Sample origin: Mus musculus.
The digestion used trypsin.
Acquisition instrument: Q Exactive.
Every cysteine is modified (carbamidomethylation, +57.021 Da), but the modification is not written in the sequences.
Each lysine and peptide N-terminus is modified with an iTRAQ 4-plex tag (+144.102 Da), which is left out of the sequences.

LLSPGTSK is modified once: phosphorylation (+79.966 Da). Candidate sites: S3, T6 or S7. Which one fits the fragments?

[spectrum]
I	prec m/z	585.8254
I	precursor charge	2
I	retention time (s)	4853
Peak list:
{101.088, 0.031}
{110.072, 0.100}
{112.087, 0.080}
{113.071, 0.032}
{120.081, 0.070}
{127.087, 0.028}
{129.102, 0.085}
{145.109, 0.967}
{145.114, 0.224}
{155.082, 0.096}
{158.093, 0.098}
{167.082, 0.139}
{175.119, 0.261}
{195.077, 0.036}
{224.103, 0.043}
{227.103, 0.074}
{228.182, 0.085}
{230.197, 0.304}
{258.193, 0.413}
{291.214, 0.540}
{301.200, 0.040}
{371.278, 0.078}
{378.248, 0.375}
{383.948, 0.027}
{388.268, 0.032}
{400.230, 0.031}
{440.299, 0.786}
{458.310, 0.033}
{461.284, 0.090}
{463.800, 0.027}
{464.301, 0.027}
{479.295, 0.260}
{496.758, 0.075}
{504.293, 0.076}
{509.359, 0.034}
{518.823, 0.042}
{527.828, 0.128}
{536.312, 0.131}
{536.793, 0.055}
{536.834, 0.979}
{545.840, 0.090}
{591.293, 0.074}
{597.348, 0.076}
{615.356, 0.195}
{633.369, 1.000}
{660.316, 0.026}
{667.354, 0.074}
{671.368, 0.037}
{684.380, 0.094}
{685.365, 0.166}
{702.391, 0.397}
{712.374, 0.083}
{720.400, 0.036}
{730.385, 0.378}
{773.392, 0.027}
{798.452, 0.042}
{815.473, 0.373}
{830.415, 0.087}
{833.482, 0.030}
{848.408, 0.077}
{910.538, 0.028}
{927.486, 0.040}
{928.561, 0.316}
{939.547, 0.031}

Modified at S3: LLS[+79.9663]PGTSK. The signal assigned to y_3 at 479.295, y_4 at 536.312 and y_5 at 633.369 is compatible with S3 and not with T6. The ion evidence from y_2 at 378.248, y_3 at 479.295 and y_5 at 633.369 matches a modified S3 and not a modification on S7.

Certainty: almost certain, 99%
Explained peaks: 633.369 = y_5, 536.834 = precursor-H3PO4++, 145.109 = tag ion, 440.299 = b_3-H3PO4, 291.214 = y_1, 258.193 = b_1, 702.391 = y_6-H3PO4, 378.248 = y_2, 815.473 = y_7-H3PO4, 230.197 = a_1, 479.295 = y_3, 615.356 = y_5-H2O, 536.312 = y_4, 155.082 = int. PG, 461.284 = y_3-H2O, 371.278 = b_2, 127.087 = int. PG-CO